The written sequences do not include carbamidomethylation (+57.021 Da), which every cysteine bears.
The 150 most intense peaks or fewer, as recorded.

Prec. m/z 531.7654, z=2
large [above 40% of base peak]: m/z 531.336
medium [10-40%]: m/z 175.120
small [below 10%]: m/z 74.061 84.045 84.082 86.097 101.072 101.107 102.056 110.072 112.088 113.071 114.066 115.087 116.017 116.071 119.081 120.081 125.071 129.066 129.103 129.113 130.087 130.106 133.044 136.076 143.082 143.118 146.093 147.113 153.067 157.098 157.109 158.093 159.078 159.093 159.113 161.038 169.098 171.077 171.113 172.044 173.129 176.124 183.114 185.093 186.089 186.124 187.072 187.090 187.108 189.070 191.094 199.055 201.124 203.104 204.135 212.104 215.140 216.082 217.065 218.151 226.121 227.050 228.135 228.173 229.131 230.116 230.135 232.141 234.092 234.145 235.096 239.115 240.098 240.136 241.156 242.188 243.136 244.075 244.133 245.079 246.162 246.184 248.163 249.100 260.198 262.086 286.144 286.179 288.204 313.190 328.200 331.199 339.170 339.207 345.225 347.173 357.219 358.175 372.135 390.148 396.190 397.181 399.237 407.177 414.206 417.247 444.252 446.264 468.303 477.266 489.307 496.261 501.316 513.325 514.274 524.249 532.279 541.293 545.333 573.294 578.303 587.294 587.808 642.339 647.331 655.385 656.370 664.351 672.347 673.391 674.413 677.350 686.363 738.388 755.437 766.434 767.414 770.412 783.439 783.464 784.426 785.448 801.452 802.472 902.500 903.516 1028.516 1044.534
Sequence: CTQQVGELK (0.99)
Modifications: only the fixed ones
Formula: C43H75N13O16S
Error: -1.2 ppm
Intensity explained: 20%
Bonds covered: 7 of 8
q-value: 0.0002
Protein: T-protein (tyrA, A0ABY3YUW0)
Protein positions: 48-56
Matched peaks: y(1) = 147.11, y(2) = 260.20, y(4) = 446.26, y(5) = 545.33, y(6) = 673.39, y(7) = 801.45, y(8) = 902.50, b(2) = 262.09, b(3) = 390.15, y(1)-H2O = 129.10, y(1)-NH3 = 130.09, y(2)-H2O = 242.19, y(6)-H2O = 655.39, y(6)-NH3 = 656.37, y(6)-H2O²⁺ = 328.20, y(7)-H2O = 783.44, y(7)-NH3 = 784.43, b(2)-H2O = 244.08, b(3)-H2O = 372.14, a(1) = 133.04, a(2) = 234.09, VGE internal = 286.14, TQQ internal = 358.18, imm. T = 74.06, imm. E-H2O = 84.05, imm. K-NH3 = 84.08, imm. L/I = 86.10, imm. Q = 101.07, imm. K = 101.11, imm. E = 102.06, y(1)-H2O iso1 = 130.11, a(2) iso1 = 235.10

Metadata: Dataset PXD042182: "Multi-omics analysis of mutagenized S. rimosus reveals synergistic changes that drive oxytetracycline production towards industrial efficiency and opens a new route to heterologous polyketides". Taxon: Streptomyces rimosus subsp. rimosus. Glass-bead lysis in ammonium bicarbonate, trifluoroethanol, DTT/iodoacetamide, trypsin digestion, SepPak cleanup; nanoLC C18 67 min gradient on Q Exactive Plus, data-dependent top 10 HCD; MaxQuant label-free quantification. Experimental condition: material: cells. Peptides were produced with trypsin as the protease. Fragment m/z values are singly charged equivalents where a charge could be assigned, and as recorded otherwise.